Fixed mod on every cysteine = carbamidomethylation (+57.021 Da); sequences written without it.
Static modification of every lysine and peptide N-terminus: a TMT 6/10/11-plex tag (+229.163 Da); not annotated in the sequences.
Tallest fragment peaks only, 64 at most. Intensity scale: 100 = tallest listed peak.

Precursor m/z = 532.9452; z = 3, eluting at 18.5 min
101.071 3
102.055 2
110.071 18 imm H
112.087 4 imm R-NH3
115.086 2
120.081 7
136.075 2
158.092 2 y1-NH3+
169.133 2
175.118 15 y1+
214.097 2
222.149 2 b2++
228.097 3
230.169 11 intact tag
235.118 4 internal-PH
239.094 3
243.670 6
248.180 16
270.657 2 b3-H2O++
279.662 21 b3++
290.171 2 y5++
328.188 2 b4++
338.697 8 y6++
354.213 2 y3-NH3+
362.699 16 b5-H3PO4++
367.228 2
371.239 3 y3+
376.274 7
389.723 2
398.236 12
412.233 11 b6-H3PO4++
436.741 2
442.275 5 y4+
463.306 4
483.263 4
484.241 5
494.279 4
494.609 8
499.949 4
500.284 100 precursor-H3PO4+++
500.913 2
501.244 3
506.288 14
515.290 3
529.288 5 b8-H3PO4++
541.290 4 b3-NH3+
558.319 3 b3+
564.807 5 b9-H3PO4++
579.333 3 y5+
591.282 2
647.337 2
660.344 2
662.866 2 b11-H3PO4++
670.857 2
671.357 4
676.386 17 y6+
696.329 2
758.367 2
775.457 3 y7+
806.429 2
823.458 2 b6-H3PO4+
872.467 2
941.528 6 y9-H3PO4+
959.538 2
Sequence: GRDPS[Phospho]VPHAPVR
Confidence: confident
PTMs: phosphorylation on S5; Chemical formula: C63[13C]4H111N21[15N]O21P; Mass error: +0.1 ppm; Intensity explained: 66%; Bond coverage: 9 of 11; Protein: Urocanate hydratase (uroc1, B3DJ54); Location: 21-32; Protein's organism: Danio rerio; Residues the ladder does not order: G1-R2, P10-V11

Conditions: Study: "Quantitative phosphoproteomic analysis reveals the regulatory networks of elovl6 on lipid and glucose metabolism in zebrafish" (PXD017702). Organism of origin: Danio rerio. The sample: material: liver; extract: IMAC phosphopeptide enrichment; tmt mix: wild type and elovl6 knockout livers. Digestion was done with trypsin. Spectra were recorded on Q Exactive Plus using HCD fragmentation.